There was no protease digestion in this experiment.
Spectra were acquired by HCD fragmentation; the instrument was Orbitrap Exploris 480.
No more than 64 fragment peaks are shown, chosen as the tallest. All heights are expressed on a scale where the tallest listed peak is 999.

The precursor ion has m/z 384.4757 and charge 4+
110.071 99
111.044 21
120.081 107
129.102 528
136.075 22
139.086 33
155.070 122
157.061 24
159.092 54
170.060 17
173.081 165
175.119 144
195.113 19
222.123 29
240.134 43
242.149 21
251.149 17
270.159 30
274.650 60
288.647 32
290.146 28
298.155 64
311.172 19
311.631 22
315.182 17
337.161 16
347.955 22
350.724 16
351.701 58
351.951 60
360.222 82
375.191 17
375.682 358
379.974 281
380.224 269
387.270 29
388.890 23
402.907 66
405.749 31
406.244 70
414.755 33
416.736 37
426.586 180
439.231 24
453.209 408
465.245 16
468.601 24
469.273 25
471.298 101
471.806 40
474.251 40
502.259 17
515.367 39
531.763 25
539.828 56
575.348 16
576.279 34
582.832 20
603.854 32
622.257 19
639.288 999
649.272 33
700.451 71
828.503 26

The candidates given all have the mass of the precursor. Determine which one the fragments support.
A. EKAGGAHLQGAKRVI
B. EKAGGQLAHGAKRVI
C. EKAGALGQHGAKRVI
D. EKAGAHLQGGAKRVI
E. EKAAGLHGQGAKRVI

Answer: D, EKAGAHLQGGAKRVI. Matched b and y fragment ions: 8 for A, 8 for B, 10 for C, 15 for D and 11 for E.

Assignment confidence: 0.99
Identified fragments: 387.270 y3, 515.367 y4, 700.451 y7, 350.724 y7++, 828.503 y8, 414.755 y8++, 471.298 y9++, 539.828 y10++, 360.222 y10+++, 575.348 y11++, 603.854 y12++, 402.907 y12+++, 426.586 y13+++, 298.155 b9+++, 468.601 b14+++, 406.244 y8-NH3++, 240.134 b2-H2O, 311.172 b3-H2O, 439.231 b5-H2O, 576.279 b6-H2O, 288.647 b6-H2O++, 502.259 b11-NH3++, 379.974 precursor-H2O++++, 380.224 precursor-NH3++++, 337.161 int. AGAH, 110.071 immonium H